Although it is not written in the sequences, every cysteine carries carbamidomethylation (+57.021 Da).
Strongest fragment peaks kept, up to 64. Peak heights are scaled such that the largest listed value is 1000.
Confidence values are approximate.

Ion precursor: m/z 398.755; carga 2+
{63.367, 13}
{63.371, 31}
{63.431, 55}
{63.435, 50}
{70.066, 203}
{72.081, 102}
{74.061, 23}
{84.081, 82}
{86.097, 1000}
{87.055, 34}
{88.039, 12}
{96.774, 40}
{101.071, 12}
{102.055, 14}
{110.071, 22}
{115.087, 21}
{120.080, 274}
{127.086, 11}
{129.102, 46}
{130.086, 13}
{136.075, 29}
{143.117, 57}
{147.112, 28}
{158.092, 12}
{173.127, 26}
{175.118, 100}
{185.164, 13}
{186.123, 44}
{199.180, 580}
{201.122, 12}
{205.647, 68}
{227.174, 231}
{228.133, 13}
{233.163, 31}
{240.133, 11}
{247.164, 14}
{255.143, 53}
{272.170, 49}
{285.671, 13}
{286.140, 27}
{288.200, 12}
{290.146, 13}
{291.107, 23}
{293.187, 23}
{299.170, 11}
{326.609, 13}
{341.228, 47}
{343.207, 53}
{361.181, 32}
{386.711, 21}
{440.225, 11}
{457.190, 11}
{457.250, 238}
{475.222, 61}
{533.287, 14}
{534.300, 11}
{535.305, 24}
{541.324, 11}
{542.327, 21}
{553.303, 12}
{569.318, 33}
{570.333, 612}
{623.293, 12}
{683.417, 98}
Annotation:
m/z 86.097: imm. L/I
m/z 570.333: y5
m/z 199.180: a2
m/z 457.250: y4
m/z 227.174: b2
m/z 70.066: imm. P
m/z 175.118: y1
m/z 683.417: y6
m/z 343.207: y3
m/z 255.143: y2-NH3
m/z 272.170: y2
m/z 87.055: imm. N
m/z 228.133: LN internal
m/z 285.671: y5(2+)
m/z 553.303: y5-NH3
m/z 158.092: y1-NH3
m/z 299.170: LNA internal
m/z 440.225: y4-NH3
Putative IDs: {"LLLNAPR": "confident"}
Calculated mass: 795.4967 Da | Intensity explained: 68% | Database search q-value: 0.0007 | Residues the ladder does not order: none
Probably co-isolated: LRAPMFNADR, charge 3, m/z 397.54; its peaks: y2 290.146, b3 341.228, y3 361.181, y4 475.222, b5 569.318

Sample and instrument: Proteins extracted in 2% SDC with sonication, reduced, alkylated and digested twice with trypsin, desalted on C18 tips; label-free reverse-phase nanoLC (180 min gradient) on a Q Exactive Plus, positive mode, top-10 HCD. Experimental condition: organism: Synechococcus; treatment: cyanophage infection. Digestion enzyme: trypsin. Fragmentation: HCD.